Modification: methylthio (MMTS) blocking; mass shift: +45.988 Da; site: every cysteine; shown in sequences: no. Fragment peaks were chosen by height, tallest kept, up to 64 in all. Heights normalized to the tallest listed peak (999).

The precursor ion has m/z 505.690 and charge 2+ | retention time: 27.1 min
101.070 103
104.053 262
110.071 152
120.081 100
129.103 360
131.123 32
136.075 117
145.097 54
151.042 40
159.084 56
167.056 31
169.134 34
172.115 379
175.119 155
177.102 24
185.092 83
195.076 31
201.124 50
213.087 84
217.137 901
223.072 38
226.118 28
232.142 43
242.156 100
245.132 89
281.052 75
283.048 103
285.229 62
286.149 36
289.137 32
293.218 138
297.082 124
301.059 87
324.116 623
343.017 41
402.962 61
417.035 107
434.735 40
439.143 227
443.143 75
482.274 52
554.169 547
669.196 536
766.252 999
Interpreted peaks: 175.12 (y1 +R), 324.12 (y2 +C), 439.14 (y3 +D), 554.17 (y4 +N(deam)), 669.20 (y5 +D), 766.25 (y6 +P), 245.13 (b2 +ML), 217.14 (a2), 185.09 (PD-CO internal), 213.09 (PD internal), 443.14 (PDN(deam)D internal), 104.05 (imm M)
Proposed peptides:
  MLPDN(deam)DCR (confidence 99%)
Modifications: deamidation on N5
Calculated monoisotopic mass: 1009.3667 Da
Matched intensity: 63%
Source protein: Atlastin-3 (EOD39_18645, A0A444V069)
Location: 380-387
Precursor neutral mass: 1009.365 Da
Order not shown by the fragments: M1-L2

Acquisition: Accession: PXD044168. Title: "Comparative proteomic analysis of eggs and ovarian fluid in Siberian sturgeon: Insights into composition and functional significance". Organism: Acipenser baerii. Protease: trypsin. MS/MS acquired on Orbitrap Exploris 480.